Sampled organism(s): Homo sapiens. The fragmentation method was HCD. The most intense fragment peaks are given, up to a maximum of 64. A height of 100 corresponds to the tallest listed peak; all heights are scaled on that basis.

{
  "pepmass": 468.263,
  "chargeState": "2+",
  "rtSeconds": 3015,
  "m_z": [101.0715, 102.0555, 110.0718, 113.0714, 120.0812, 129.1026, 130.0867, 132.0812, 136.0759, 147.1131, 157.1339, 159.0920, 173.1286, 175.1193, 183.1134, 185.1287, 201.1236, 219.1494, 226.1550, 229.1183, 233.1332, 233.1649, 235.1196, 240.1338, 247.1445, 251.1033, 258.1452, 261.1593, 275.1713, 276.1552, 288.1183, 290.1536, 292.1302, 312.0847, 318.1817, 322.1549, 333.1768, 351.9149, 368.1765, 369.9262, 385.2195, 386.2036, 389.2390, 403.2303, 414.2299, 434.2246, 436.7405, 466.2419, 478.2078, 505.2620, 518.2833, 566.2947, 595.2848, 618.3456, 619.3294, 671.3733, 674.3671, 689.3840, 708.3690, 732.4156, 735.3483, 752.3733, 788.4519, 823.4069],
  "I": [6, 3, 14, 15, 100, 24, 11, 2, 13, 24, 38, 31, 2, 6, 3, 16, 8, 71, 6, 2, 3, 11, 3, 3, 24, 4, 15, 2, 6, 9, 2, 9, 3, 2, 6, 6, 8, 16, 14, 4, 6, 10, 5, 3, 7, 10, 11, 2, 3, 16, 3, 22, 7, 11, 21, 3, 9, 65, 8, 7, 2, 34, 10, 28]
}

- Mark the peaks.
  {"y(1) +K": 147.1131, "y(2) +E": 276.1552, "y(3) +G": 333.1768, "y(4) +T": 434.2246, "y(5) +A": 505.2620, "y(6) +L": 618.3456, "y(7) +A": 689.3840, "y(8) +V": 788.4519, "b(2) +FV": 247.1445, "b(3) +A": 318.1817, "y(1)-H2O": 129.1026, "y(1)-NH3": 130.0867, "y(2)-H2O": 258.1452, "y(7)-H2O": 671.3733, "a(2)": 219.1494, "internal-AL-CO": 157.1339, "internal-AL": 185.1287, "internal-TGE": 288.1183, "immonium E": 102.0555, "immonium F": 120.0812}

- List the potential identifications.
  FVALATGEK (confidence 0.99)

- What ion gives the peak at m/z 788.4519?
  The annotation at m/z 788.4519 is y(8), which stands for the last 8 residues (VALATGEK), charge 1+.

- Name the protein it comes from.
  Peptidyl-prolyl cis-trans isomerase B (PPIB, P23284), residues 76 to 84; the same sequence is also encoded elsewhere (other genes: 1).

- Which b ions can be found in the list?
  b2 and b3.